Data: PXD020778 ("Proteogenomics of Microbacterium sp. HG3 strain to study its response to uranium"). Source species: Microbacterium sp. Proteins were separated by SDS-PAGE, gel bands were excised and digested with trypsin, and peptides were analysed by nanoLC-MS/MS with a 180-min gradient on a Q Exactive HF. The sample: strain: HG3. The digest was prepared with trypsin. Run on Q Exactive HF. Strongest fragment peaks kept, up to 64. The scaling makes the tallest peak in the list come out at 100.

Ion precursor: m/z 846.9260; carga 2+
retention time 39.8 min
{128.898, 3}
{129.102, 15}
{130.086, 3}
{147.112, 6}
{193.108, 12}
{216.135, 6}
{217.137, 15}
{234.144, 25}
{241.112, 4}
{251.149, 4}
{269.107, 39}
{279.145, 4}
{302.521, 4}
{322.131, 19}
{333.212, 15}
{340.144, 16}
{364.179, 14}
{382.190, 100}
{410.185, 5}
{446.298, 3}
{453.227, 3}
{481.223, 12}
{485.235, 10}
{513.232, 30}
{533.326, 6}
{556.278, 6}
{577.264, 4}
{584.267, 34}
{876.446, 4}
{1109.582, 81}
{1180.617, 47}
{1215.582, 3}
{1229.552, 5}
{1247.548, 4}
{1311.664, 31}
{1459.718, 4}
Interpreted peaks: 129.102 = y1-H2O; 130.086 = y1-NH3; 147.112 = y1; 216.135 = y2-H2O; 217.137 = a2; 234.144 = y2; 241.112 = internal HM-CO; 251.149 = internal IH; 269.107 = internal HM; 333.212 = y3; 340.144 = internal HMA; 364.179 = b3-H2O; 382.190 = b3; 446.298 = y4; 453.227 = internal IHMA; 485.235 = a4; 513.232 = b4; 533.326 = y5; 577.264 = internal PYTQS; 584.267 = b5; 1109.582 = y10; 1180.617 = y11; 1229.552 = b11-H2O; 1247.548 = b11; 1311.664 = y12
Candidate: MIHMAPYTQSSIVSK
Confidence in the match: confident, 99%
Lower-ranked matches: none close
Modifications: none; Calculated mass: 1691.8375 Da; Mass error: -0.0 ppm; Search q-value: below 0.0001; Measured neutral mass: 1691.837 Da